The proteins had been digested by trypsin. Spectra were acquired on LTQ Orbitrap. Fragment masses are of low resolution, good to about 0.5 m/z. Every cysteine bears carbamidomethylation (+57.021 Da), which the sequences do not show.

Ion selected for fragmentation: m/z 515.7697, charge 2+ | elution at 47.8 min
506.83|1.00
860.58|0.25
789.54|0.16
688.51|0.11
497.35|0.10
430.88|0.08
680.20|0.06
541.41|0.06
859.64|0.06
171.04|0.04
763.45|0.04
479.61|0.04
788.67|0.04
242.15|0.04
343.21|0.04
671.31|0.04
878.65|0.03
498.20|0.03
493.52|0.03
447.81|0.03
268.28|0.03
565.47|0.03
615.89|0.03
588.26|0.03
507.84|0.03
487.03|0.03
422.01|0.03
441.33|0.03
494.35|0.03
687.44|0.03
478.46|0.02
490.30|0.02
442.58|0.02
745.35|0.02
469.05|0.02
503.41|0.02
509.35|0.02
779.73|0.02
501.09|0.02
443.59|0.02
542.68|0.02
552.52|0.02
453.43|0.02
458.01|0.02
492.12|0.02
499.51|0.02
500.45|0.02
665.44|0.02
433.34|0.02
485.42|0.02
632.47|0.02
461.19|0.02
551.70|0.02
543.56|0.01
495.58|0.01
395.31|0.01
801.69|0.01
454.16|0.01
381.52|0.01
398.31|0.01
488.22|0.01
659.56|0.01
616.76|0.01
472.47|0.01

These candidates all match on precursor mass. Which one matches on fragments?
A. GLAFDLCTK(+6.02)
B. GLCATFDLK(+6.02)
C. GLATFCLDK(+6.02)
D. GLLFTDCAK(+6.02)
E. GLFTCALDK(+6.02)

C fits best.

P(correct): 99%
Identified fragments: 268.28 y_2; 430.88 y_7^2; 490.30 b_5; 506.83 prec-H2O^2; 541.41 y_4; 688.51 y_5; 763.45 b_7; 789.54 y_6; 860.58 y_7; 878.65 b_8